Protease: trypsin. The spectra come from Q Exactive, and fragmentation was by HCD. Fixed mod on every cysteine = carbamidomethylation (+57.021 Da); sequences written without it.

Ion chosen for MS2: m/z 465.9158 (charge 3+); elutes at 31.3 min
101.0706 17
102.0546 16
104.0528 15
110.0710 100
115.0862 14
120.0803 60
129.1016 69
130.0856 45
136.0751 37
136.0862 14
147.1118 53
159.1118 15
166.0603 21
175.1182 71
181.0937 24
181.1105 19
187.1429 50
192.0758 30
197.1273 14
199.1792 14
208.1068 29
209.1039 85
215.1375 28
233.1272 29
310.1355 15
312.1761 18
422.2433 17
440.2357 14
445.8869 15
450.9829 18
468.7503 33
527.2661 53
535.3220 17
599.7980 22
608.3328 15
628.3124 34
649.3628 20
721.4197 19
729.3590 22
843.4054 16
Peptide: QPTLLNTTSQHR
Estimated probability: 0.99
Competing matches: -
Mods: none; Calculated mass: 1394.7266 Da; Share of listed intensity explained: 35%; Bond coverage: 7 of 11; Precursor neutral mass: 1394.726 Da; Stretches of unproven order: Q1-L5
Ion assignments:
101.0706 17 a1
102.0546 16 unassigned
104.0528 15 unassigned
110.0710 100 imm H
115.0862 14 unassigned
120.0803 60 unassigned
129.1016 69 unassigned
130.0856 45 unassigned
136.0751 37 unassigned
136.0862 14 unassigned
147.1118 53 unassigned
159.1118 15 unassigned
166.0603 21 unassigned
175.1182 71 y1
181.0937 24 unassigned
181.1105 19 unassigned
187.1429 50 unassigned
192.0758 30 unassigned
197.1273 14 unassigned
199.1792 14 unassigned
208.1068 29 b2-H2O
209.1039 85 unassigned
215.1375 28 unassigned
233.1272 29 unassigned
310.1355 15 b3-NH3
312.1761 18 y2
422.2433 17 unassigned
440.2357 14 y3
445.8869 15 unassigned
450.9829 18 unassigned
468.7503 33 unassigned
527.2661 53 y4
535.3220 17 b5-H2O
599.7980 22 unassigned
608.3328 15 unassigned
628.3124 34 y5
649.3628 20 b6-H2O
721.4197 19 unassigned
729.3590 22 y6
843.4054 16 y7